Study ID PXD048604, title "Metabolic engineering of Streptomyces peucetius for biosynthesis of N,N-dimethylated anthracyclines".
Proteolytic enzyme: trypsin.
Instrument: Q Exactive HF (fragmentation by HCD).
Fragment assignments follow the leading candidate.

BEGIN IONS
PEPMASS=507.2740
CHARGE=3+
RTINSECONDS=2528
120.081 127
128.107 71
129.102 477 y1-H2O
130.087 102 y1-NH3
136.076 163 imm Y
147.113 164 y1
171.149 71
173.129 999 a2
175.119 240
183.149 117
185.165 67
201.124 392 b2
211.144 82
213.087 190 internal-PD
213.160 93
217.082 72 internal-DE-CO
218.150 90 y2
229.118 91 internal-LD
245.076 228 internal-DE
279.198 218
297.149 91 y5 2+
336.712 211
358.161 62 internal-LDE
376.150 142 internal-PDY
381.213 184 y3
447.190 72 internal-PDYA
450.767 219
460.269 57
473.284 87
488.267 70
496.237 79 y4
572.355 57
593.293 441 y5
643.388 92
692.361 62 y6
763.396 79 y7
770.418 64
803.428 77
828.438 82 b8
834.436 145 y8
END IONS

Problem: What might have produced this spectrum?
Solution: SLDELKAAVPDYAK (prob. 99%)

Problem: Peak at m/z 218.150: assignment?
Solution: The identity of the m/z 218.150 peak is y2: the last 2 residues (AK), charge 1+.

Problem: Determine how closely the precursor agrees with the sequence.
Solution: The calculated m/z is 507.2716, so the error is +4.7 ppm.

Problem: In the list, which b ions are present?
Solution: b2 and b8.